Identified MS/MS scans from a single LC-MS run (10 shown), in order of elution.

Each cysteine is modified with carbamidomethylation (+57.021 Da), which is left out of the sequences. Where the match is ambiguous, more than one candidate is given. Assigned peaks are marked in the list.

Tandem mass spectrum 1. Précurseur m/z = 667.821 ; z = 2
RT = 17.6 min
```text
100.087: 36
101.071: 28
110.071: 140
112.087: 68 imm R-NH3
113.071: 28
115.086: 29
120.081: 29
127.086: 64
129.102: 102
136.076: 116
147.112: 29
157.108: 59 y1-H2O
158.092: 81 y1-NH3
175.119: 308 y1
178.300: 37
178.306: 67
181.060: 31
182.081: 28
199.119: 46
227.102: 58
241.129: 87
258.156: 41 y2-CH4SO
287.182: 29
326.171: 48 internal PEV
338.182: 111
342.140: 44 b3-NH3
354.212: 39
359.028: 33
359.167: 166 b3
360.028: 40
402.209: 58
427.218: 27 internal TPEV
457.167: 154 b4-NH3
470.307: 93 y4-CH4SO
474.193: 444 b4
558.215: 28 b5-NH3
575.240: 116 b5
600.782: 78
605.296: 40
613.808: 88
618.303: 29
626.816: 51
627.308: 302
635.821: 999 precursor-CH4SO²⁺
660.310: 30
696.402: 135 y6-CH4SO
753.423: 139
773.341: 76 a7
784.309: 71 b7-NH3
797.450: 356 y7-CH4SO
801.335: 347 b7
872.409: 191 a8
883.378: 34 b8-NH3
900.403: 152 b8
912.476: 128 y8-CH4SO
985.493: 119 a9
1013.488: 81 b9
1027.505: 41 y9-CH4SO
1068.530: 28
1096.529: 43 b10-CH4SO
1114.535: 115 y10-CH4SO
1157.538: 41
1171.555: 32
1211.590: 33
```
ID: RSDDTPEVLM[+15.9949]R (high, 99%)
Calculated mass: 1333.6296 Da
Share of listed intensity explained: 68%
Protein match: Adenylate kinase (O3P69_016617, A0AAW0SYH5)
Location: 177-187
Observed mass: 1333.627 Da

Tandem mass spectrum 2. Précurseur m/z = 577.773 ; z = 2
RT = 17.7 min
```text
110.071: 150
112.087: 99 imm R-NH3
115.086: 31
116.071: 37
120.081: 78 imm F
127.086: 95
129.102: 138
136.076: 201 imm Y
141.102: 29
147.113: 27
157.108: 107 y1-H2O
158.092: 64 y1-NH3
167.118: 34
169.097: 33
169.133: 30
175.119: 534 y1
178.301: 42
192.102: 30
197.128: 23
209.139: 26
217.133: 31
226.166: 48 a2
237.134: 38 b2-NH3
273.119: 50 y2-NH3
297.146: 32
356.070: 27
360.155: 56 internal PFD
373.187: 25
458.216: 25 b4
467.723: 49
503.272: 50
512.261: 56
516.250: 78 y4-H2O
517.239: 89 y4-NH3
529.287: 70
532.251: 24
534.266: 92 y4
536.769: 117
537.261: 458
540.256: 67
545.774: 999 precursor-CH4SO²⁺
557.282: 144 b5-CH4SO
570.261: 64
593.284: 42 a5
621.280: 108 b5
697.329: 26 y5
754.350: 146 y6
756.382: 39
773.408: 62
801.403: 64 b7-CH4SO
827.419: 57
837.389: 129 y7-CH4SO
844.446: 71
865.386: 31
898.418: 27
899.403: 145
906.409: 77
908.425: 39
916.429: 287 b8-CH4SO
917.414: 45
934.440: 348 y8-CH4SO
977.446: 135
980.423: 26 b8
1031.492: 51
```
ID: RPM[+15.9949]GYPFDR (high, 99%)
Calculated mass: 1153.5339 Da
Share of listed intensity explained: 60%
Observed mass: 1153.531 Da

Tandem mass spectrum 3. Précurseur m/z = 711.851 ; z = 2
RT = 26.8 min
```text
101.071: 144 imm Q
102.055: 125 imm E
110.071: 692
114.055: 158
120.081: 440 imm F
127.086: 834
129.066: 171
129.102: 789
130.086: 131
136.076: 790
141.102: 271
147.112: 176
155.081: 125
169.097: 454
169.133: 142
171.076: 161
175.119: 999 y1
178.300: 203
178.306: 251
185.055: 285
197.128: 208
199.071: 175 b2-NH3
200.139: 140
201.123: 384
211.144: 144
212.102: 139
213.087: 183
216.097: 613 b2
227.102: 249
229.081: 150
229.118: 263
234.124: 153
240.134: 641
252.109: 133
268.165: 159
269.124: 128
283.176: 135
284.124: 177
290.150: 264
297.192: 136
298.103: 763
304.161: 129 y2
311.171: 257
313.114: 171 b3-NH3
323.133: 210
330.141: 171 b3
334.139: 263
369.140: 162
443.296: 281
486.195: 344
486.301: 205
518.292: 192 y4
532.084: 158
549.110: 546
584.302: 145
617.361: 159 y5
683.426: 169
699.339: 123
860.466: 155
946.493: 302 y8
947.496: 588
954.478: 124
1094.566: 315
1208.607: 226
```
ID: TNNFSNQVTLER (high, 99%)
Calculated mass: 1421.6899 Da
Share of listed intensity explained: 20%
Protein match: Large ribosomal subunit protein eL22 (O3P69_015173, A0AAW0T3P3)
Location: 103-114
Observed mass: 1421.687 Da

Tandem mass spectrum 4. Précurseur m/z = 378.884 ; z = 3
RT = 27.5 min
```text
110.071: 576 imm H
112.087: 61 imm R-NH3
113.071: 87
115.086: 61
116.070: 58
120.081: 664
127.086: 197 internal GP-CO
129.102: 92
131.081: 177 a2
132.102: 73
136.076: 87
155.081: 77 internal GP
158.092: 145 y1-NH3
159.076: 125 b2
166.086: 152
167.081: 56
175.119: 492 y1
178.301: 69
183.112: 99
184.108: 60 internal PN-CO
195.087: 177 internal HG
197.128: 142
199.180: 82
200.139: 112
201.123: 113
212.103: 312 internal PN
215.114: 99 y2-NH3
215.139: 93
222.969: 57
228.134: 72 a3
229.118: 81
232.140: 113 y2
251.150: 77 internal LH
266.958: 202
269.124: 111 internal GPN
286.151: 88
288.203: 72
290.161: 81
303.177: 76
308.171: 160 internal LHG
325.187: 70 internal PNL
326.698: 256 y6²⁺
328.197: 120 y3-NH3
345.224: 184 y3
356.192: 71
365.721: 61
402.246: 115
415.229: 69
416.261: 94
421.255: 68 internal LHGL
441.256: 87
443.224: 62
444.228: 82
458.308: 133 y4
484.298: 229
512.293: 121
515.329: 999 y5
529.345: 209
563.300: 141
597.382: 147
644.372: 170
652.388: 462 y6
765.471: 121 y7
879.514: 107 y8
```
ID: TGPNLHGLIGR (high, 99%)
Calculated mass: 1133.6305 Da
Share of listed intensity explained: 56%
Protein match: Cytochrome c domain-containing protein (O3P69_010284, A0AAW0TSK0)
Location: 184-194
Observed mass: 1133.630 Da

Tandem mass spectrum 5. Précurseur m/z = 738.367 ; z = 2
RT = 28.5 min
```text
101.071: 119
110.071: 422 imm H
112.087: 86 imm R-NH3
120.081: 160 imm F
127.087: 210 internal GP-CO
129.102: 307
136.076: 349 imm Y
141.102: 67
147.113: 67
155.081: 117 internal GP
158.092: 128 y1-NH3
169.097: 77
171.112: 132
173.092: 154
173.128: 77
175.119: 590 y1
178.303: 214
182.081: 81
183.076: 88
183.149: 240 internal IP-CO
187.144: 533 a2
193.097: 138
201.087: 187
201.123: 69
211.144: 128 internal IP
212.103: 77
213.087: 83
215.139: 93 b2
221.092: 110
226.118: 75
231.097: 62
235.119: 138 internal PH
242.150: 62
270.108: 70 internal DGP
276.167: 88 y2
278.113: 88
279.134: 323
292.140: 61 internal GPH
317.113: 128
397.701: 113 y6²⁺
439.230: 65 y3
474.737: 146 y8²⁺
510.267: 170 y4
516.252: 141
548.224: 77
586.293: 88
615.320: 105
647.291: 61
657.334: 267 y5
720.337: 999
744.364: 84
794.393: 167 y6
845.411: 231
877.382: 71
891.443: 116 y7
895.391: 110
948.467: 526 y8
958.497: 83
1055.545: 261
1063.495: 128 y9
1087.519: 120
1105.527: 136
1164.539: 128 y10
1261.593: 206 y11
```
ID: TIPTDGPHFAYTR (high, 99%)
Calculated mass: 1474.7205 Da
Share of listed intensity explained: 50%
Protein match: aldehyde dehydrogenase (NAD(+)) (O3P69_009466, A0AAW0SVM7)
Location: 166-178
Observed mass: 1474.719 Da

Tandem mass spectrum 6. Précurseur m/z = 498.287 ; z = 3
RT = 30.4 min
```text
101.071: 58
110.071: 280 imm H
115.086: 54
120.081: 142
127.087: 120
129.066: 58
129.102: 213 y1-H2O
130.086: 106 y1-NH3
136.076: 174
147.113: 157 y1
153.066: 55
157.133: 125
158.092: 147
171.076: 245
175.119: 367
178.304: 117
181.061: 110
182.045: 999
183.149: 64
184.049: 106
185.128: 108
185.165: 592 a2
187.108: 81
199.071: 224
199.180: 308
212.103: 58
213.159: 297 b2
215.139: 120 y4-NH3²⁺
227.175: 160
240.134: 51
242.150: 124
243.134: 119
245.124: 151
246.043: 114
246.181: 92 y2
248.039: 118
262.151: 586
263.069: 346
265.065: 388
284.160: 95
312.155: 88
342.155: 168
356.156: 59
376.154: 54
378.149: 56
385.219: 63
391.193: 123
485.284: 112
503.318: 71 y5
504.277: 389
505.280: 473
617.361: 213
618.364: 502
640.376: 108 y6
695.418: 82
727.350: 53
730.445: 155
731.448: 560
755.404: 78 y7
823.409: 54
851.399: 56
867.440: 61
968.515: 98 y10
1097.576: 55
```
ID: IVLAGAGGVDHGSLVK (fairly high, 90%)
Calculated mass: 1491.8409 Da
Share of listed intensity explained: 19%
Observed mass: 1491.839 Da

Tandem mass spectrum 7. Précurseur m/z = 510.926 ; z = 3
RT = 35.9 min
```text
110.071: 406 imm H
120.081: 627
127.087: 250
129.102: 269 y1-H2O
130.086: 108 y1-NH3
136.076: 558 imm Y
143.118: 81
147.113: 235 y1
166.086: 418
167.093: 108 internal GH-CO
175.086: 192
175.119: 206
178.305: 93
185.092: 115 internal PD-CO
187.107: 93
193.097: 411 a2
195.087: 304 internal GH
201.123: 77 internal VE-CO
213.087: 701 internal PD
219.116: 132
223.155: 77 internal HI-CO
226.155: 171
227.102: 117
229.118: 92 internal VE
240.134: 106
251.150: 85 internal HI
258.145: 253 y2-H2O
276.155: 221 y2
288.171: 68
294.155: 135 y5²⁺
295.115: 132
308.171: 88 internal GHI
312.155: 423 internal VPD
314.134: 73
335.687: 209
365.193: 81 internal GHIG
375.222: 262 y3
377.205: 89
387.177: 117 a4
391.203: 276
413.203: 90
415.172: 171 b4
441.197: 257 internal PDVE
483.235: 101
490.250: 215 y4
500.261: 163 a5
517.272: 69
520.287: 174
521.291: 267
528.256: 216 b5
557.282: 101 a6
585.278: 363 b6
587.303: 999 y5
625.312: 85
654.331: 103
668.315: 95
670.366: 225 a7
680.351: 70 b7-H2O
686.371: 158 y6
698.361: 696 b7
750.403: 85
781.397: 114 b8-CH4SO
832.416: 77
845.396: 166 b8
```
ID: GYGHIGIM[+15.9949]VPDVEK (high, 99%)
Calculated mass: 1529.7548 Da
Share of listed intensity explained: 67%
Protein match: Lactoylglutathione lyase (O3P69_017550, A0AAW0TXH7)
Location: 121-134
Observed mass: 1529.756 Da

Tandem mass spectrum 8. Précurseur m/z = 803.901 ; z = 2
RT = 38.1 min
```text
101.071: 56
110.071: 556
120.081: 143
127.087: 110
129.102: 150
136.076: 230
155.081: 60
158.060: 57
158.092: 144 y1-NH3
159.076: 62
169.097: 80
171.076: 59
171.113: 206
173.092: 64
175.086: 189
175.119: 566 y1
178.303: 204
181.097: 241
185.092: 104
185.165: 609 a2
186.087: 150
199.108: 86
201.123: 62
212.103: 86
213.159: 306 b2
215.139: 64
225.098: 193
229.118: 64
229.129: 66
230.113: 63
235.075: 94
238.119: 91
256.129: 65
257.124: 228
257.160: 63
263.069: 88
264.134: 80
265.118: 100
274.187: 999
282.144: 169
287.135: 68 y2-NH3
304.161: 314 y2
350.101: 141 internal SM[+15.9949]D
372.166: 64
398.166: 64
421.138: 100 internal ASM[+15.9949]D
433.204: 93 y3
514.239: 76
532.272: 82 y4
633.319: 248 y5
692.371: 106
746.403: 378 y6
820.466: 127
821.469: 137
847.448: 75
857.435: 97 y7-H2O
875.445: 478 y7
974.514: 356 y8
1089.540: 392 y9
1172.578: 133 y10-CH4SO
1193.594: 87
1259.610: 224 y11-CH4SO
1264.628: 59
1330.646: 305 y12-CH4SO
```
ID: LVASM[+15.9949]DVELTVEER (high, 99%)
Calculated mass: 1605.7920 Da
Share of listed intensity explained: 45%
Protein match: 14-3-3 protein epsilon (O3P69_009845, A0AAW0SNI1)
Location: 116-129
Observed mass: 1605.787 Da

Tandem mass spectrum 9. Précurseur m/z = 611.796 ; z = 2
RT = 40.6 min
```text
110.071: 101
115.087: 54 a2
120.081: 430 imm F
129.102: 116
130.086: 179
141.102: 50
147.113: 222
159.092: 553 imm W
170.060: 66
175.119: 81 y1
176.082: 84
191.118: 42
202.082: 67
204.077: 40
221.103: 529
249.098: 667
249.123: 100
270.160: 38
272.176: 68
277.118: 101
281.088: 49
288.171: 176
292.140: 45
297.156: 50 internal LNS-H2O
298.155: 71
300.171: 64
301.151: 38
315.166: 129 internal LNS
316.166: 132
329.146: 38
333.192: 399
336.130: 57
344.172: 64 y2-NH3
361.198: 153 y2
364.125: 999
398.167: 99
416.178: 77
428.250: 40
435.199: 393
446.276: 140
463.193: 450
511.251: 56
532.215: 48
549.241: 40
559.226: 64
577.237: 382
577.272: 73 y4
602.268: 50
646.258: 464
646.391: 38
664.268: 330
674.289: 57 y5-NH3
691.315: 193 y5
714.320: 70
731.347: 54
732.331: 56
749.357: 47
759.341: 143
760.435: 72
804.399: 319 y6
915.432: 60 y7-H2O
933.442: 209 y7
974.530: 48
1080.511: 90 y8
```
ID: AAFELNSEWR (high, 99%)
Calculated mass: 1221.5778 Da
Share of listed intensity explained: 25%
Protein match: aldehyde dehydrogenase (NAD(+)) (O3P69_009466, A0AAW0SVM7)
Location: 91-100
Observed mass: 1221.577 Da

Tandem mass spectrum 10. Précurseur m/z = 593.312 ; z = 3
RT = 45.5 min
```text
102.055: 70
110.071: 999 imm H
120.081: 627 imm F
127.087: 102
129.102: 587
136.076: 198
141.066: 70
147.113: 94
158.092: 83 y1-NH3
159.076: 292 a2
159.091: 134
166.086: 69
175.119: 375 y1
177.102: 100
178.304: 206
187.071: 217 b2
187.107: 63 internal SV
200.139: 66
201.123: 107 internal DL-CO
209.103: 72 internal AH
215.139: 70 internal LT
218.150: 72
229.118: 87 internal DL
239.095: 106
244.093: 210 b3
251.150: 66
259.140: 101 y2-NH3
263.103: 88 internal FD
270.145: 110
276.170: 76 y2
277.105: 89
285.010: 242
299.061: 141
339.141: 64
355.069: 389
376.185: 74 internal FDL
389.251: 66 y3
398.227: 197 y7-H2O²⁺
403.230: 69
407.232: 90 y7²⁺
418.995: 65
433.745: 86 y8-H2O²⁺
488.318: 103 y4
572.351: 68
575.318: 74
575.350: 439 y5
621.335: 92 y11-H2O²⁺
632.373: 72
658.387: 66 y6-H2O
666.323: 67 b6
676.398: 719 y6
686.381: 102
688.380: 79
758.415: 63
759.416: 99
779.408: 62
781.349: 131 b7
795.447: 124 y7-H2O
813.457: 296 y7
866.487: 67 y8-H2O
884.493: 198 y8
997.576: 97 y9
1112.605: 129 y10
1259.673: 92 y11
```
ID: DAGFKFDLAHTSVLTR (high, 99%)
Calculated mass: 1776.9159 Da
Share of listed intensity explained: 64%
Protein match: Phosphoglycerate mutase (O3P69_017993, A0AAW0TIS7)
Location: 107-122
Observed mass: 1776.914 Da

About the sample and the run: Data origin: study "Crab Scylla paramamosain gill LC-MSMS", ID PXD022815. Species of origin: Scylla paramamosain. Digest: trypsin. Fragment spectra were generated by HCD and measured on Orbitrap Fusion Lumos.